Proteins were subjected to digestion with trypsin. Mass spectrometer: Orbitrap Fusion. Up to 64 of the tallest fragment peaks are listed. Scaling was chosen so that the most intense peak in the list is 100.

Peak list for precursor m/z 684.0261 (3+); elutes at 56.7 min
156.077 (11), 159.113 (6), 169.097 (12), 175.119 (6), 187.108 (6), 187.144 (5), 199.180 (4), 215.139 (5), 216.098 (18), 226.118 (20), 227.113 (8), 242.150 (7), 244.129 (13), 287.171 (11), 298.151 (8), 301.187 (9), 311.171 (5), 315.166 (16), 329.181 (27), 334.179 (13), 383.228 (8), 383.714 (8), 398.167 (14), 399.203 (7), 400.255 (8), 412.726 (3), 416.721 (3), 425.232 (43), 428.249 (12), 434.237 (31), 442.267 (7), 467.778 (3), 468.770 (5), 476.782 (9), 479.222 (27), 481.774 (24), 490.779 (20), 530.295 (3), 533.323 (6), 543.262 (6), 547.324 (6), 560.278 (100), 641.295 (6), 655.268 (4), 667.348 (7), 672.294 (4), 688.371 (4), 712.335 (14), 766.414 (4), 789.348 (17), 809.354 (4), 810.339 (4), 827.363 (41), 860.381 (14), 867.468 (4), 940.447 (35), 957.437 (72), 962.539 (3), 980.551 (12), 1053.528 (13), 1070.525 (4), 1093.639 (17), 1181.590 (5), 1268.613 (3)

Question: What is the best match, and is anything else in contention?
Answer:
  KTGATAHVTLIPAGGDPGSGSR: 99%

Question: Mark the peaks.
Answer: y6+ = 560.278; y11+ = 957.437; b9-H2O++ = 425.232; b9++ = 434.237; y11++ = 479.222; b10-H2O++ = 481.774; internal PAG = 226.118; b10++ = 490.779; y9+ = 789.348; b11+ = 1093.639; internal PAGGD = 398.167; y10+ = 860.381; internal ATA = 244.129; b7++ = 334.179; b10+ = 980.551; internal PA = 169.097; b3+ = 287.171; b8++ = 383.714; b7+ = 667.348; b11++ = 547.324; y1+ = 175.119; internal TL-CO = 187.144; internal TL = 215.139; b9+ = 867.468; b8+ = 766.414; y12+ = 1070.525; b6+ = 530.295; b10-H2O+ = 962.539

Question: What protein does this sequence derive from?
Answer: Lipoprotein (HW564_13470, A0A850LIV9, Ruegeria pomeroyi), residues 108 to 129 (shared; other genes: 1).

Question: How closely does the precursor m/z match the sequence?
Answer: Calculated m/z 684.0274 implies an error of -1.9 ppm.

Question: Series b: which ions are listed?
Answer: b3, b6, b7, b8, b9, b10 and b11.

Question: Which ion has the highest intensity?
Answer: m/z 560.278 is due to y6+, that is, the last 6 residues (PGSGSR), charge 1+.